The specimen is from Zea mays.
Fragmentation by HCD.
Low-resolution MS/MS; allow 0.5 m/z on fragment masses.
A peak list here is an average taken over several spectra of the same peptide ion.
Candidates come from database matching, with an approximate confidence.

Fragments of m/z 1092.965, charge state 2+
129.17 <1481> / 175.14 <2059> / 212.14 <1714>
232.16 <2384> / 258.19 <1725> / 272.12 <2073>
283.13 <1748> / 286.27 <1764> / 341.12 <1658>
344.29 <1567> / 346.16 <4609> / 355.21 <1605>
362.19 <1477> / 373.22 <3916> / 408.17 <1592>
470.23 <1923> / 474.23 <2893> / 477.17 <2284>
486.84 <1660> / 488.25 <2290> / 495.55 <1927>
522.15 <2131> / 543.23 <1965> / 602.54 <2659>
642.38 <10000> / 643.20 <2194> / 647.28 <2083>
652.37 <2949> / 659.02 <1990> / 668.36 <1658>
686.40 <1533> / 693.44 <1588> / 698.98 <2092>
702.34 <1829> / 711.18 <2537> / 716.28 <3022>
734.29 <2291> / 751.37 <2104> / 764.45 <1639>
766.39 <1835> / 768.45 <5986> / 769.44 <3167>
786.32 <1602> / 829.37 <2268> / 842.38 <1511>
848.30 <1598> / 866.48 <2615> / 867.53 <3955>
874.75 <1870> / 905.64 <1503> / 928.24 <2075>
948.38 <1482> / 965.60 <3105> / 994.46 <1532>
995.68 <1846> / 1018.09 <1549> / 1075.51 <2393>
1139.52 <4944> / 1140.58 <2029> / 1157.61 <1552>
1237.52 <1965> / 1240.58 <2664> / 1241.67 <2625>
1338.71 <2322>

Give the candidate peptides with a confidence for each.
SGLDDMDLTGSQVGS(ph)PAQNGR
Conf.: very high, 99%

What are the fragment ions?
175.14 = y1, 232.16 = y2, 346.16 = y3, 474.23 = y4, 642.38 = y6, 866.48 = y8, 965.60 = y9, 1237.52 = y12, 1338.71 = y13, 258.19 = b3, 373.22 = b4, 488.25 = b5, 734.29 = b7, 948.38 = b9, 768.45 = y8-H3PO4, 867.53 = y9-H3PO4, 1139.52 = y12-H3PO4, 1240.58 = y13-H3PO4, 355.21 = b4-H2O, 470.23 = b5-H2O, 716.28 = b7-H2O, 829.37 = b8-H2O, 643.20 = y6 M+1, 769.44 = y8-H3PO4 M+1, 1140.58 = y12-H3PO4 M+1, 1241.67 = y13-H3PO4 M+1

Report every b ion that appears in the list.
b3, b4, b5, b7 and b9.